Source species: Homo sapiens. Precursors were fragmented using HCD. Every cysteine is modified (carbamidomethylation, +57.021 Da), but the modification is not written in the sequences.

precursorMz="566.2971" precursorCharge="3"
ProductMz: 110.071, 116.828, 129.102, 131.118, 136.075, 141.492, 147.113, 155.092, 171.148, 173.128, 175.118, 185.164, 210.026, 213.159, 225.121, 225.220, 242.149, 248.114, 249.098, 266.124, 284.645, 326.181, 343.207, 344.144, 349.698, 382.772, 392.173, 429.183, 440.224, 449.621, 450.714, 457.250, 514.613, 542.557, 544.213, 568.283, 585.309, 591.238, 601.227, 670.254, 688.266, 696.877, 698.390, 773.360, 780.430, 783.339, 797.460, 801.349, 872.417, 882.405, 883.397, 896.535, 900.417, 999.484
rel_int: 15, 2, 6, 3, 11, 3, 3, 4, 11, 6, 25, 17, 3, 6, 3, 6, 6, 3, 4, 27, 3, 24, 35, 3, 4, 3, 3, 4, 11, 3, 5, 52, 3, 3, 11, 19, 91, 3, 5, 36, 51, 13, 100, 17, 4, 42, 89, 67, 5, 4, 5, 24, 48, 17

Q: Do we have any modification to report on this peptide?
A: No modifications to list.

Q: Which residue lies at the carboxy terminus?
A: Residue: arginine (R).

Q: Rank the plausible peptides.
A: {"HQYDGSIVVIQNPAR": "firm"}

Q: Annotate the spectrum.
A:
175.12  y1
343.21  y3
457.25  y4
585.31  y5
698.39  y6
349.70  y6++
797.46  y7
896.54  y8
266.12  b2
429.18  b3
544.21  b4
688.27  b6
801.35  b7
900.42  b8
450.71  b8++
999.48  b9
326.18  y3-NH3
440.22  y4-NH3
568.28  y5-NH3
284.65  y5-NH3++
780.43  y7-NH3
248.11  b2-H2O
249.10  b2-NH3
670.25  b6-H2O
783.34  b7-H2O
392.17  b7-H2O++
882.41  b8-H2O
883.40  b8-NH3
773.36  a7
872.42  a8
185.16  int. IV-CO
213.16  int. IV
242.15  int. IQ
110.07  immonium H
136.08  immonium Y

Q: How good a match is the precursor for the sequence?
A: The m/z should be 566.2970 in theory, so the error is +0.1 ppm.

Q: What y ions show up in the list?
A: y1, y3, y4, y5, y6, y7 and y8.